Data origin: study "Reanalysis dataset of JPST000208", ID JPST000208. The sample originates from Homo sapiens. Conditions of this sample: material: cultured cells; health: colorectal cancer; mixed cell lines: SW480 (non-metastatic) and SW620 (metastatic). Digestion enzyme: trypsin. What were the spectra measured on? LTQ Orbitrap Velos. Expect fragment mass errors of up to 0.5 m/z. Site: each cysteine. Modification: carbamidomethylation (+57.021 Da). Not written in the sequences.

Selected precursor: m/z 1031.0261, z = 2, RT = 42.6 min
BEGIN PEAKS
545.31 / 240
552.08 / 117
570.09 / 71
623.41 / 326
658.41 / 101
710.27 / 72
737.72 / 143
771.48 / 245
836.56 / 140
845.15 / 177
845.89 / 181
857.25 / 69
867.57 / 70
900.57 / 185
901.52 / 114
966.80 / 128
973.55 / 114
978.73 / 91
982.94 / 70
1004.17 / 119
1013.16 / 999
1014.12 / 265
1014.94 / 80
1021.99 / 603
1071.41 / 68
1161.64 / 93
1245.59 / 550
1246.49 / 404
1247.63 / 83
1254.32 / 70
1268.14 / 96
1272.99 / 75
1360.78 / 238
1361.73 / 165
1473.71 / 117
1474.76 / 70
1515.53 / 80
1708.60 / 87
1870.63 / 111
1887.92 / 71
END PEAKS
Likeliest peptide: EIESEIDSEEELINKKR
Reliability: 0.99
Next best: none found
Formula: C86H145N23O35
Calculated monoisotopic mass: 2060.0273 Da
Precursor error: +5.0 ppm
Share of listed intensity explained: 58%
Bonds covered: 9 of 16
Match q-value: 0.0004
Taxon: Homo sapiens
Stretches of unproven order: I2-E3, S4-E5, S8-E10, N14-R17
Annotated peaks:
545.31 → y4+
570.09 → b5-H2O+
623.41 → y10++
658.41 → y5+
737.72 → y12++
771.48 → y6+
836.56 → y14-H2O++
845.89 → y14++
900.57 → y7+
901.52 → y7+ 13C
966.80 → y16++
1021.99 → precursor-H2O++
1161.64 → b10+
1245.59 → y10+
1246.49 → y10+ 13C
1360.78 → y11+
1361.73 → y11+ 13C
1473.71 → y12+
1474.76 → y12+ 13C